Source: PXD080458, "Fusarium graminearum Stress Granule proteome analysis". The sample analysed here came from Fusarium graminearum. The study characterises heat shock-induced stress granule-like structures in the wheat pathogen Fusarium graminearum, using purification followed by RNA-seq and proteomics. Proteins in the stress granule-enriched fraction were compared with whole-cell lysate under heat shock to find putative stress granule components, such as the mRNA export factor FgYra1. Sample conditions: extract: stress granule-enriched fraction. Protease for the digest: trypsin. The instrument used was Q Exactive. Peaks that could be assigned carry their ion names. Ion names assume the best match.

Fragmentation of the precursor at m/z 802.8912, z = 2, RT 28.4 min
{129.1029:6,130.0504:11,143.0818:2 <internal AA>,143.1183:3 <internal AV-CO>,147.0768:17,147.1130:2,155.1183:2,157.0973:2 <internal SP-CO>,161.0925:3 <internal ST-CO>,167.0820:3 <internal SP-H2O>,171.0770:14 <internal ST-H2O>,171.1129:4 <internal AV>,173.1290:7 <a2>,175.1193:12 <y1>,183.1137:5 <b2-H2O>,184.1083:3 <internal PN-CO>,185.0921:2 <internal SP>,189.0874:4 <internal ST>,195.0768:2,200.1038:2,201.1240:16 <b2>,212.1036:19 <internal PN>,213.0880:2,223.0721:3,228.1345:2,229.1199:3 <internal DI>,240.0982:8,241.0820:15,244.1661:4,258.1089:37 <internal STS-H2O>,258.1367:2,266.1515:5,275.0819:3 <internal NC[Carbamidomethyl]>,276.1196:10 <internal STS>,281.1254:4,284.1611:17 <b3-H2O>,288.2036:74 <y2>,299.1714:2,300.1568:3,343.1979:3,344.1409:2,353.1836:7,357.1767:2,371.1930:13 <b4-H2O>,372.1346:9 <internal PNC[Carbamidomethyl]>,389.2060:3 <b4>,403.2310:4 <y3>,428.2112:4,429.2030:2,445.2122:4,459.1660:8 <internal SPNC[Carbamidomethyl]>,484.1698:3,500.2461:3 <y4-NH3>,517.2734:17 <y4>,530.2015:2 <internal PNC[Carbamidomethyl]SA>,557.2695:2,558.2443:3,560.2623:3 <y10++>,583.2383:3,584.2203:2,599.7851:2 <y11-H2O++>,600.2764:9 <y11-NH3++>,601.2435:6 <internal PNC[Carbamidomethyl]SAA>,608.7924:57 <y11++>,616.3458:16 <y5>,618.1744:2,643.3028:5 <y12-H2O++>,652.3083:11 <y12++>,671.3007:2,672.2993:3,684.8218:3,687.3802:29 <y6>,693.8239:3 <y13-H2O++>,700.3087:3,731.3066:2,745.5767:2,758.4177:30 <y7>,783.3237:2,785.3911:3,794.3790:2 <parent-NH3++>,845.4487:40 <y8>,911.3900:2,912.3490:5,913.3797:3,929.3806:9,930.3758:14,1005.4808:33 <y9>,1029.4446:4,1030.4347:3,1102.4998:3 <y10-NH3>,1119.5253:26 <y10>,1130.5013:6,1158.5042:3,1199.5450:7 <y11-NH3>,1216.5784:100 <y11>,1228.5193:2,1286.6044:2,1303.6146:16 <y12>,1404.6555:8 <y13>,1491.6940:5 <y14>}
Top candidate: ISTSPNC[Carbamidomethyl]SAAVNDIR
Certainty: 99%
Modifications: carbamidomethylation on C7
Calculated mass: 1603.7624 Da
Precursor error: +3.4 ppm
Explained intensity: 77%
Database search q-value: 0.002
Termini: one end was not made by the enzyme